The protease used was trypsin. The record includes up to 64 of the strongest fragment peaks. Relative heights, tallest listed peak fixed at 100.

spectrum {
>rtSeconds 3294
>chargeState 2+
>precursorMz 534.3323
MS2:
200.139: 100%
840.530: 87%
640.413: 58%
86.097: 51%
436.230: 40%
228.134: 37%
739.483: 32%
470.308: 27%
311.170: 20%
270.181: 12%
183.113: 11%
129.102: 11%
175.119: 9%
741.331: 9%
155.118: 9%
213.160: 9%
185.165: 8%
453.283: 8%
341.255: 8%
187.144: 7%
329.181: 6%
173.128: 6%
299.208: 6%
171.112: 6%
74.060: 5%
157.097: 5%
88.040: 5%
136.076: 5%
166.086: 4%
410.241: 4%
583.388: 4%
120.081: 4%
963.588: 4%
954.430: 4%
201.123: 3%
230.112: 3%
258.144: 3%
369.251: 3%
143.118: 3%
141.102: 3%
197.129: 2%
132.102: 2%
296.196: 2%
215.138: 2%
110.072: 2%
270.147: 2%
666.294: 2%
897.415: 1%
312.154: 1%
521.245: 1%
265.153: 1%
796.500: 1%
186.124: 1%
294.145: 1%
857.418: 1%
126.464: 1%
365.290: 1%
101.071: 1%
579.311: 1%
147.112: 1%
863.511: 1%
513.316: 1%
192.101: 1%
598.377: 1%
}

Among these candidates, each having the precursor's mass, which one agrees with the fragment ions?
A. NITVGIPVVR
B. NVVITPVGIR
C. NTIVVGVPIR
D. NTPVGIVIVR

Answer: A
b and y ion matches: 8 for A, 1 for B, 4 for C and 1 for D.

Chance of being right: 99%
Explained peaks:
ion	m/z
imm(T)	74.06
imm(L/I)	86.10
int VG-CO	129.10
int GI-CO	143.12
int VG	157.10
int GI	171.11
int TV-CO	173.13
y1	175.12
int TV-H2O	183.11
int IT-CO	187.14
int PV	197.13
a2	200.14
int TV	201.12
int IT	215.14
b2	228.13
int TVG	258.14
int VGI	270.18
int PVV	296.20
b3-H2O	311.17
b3-NH3	312.15
b3	329.18
b4-H2O	410.24
y4-NH3	453.28
y4	470.31
y5	583.39
y6	640.41
y7	739.48
y8	840.53